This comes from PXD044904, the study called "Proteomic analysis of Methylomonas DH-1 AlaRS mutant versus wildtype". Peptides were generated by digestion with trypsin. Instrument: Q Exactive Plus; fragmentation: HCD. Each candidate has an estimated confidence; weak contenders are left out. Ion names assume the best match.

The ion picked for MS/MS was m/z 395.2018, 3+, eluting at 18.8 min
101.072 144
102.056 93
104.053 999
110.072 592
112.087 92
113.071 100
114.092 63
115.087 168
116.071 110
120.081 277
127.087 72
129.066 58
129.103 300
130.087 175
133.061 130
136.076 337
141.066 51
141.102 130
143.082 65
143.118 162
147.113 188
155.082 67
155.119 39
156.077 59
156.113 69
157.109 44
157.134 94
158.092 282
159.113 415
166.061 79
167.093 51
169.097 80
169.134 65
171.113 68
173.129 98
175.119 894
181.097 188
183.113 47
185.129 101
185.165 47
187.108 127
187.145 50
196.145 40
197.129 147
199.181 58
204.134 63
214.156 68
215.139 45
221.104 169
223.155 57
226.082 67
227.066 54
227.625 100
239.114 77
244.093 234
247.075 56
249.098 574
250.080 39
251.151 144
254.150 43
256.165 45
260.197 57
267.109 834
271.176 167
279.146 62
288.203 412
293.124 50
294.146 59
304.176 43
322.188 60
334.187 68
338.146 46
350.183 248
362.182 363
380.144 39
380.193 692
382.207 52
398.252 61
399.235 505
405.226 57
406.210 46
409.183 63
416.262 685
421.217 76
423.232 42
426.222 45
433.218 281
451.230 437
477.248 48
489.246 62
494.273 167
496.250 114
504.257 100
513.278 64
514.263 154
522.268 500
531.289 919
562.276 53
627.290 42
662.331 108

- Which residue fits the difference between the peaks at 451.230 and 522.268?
  Gap: 71.038 | Match: alanine (A) | Residue mass: 71.037

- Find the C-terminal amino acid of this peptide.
  Arginine [R].

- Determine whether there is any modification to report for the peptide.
  Negative.

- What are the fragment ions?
  175.119 (y1) | 288.203 (y2) | 416.262 (y3) | 531.289 (y4) | 662.331 (y5) | 267.109 (b2) | 380.193 (b3) | 451.230 (b4) | 522.268 (b5) | 157.109 (y1-H2O) | 158.092 (y1-NH3) | 271.176 (y2-NH3) | 398.252 (y3-H2O) | 399.235 (y3-NH3) | 513.278 (y4-H2O) | 514.263 (y4-NH3) | 249.098 (b2-H2O) | 362.182 (b3-H2O) | 433.218 (b4-H2O) | 504.257 (b5-H2O) | 102.056 (a1) | 239.114 (a2) | 423.232 (a4) | 494.273 (a5) | 115.087 (int. AA-CO) | 143.082 (int. AA) | 157.134 (int. LA-CO) | 185.129 (int. LA) | 223.155 (int. HL-CO) | 244.093 (int. DQ) | 247.075 (int. MD) | 251.151 (int. HL) | 256.165 (int. LAA) | 322.188 (int. HLA) | 101.072 (Imm-Q) | 104.053 (Imm-M) | 110.072 (Imm-H) | 112.087 (Imm-R-NH3)

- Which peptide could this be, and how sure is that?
    EHLAAMDQLR (0.99)

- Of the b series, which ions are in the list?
  b2, b3, b4 and b5.

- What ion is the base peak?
  Peak m/z 104.053 -> Imm-M: the immonium ion of methionine.

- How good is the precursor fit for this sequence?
  The calculated value is m/z 395.2011, and the resulting error is +1.7 ppm.